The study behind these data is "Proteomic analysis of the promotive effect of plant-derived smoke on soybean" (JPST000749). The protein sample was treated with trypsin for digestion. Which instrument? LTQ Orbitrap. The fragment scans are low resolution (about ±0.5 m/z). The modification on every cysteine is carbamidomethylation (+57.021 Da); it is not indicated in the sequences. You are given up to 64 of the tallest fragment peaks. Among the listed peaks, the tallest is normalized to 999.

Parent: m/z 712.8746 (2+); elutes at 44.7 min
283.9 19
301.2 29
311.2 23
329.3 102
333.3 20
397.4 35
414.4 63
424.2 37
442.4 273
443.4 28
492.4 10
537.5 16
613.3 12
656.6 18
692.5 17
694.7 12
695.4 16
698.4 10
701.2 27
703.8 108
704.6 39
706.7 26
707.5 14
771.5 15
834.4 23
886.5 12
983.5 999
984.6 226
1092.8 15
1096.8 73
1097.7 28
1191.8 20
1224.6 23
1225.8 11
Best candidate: ISGAIPDSFGFVSK
Certainty: 99%
Modified residues: none
Molecular formula: C66H101N15O20
Theoretical neutral mass: 1423.7347 Da
Error: -0.1 ppm
Explained intensity: 86%
Backbone bonds with an ion: 5 of 13
Residues whose order the peaks leave open: I1-S2, G3-A4, P6-F9, G10-F11, V12-K14
Peak annotations: 301.2 -> a4, 311.2 -> b4-H2O, 329.3 -> b4, 333.3 -> y3, 414.4 -> a5, 424.2 -> b5-H2O, 442.4 -> b5, 443.4 -> b5+i, 537.5 -> y5, 703.8 -> parent-H2O^2, 983.5 -> y9, 984.6 -> y9+i, 1096.8 -> y10, 1097.7 -> y10+i, 1224.6 -> y12, 1225.8 -> y12+i